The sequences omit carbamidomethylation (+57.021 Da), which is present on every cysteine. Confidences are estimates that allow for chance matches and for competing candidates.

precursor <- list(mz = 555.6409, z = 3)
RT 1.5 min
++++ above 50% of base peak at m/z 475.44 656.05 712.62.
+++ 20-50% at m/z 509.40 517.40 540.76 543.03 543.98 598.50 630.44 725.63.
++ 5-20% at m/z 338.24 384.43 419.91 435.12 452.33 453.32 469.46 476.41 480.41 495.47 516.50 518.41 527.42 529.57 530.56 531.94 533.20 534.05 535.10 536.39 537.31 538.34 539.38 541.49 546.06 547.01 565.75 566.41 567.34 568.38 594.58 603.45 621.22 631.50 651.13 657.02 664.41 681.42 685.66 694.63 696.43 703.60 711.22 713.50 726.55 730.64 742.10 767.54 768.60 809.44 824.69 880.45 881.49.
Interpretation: QILDDELAHLGISLK
Conf.: 0.99
Modified residues: none
Formula: C74H125N19O24
Calculated monoisotopic mass: 1663.9145 Da
Cleavages seen: 8 of 14
Observed mass: 1663.901 Da
Order not fixed by the main ion series: Q1-I2, D5-L7, I12-K15
Annotated peaks: y_12++ at 656.05; y_13++ at 712.62; y_13+++ at 475.44; y_11++ at 598.50; b_9-H2O++ at 509.40; y_5+ at 517.40; y_6+ at 630.44; y_7++ at 384.43; b_5-H2O+ at 567.34; y_7+ at 767.54; y_8++ at 419.91; b_6-H2O+ at 696.43; b_13++ or y_13-H2O++ at 703.60; b_4-H2O+ at 452.33; b_11++ at 603.45; b_3-NH3+ at 338.24; y_6+ 13C at 631.50; y_7+ 13C at 768.60

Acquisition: Cleaved with trypsin. MS used: LTQ Orbitrap Velos. Low-resolution MS/MS; allow 0.5 m/z on fragment masses.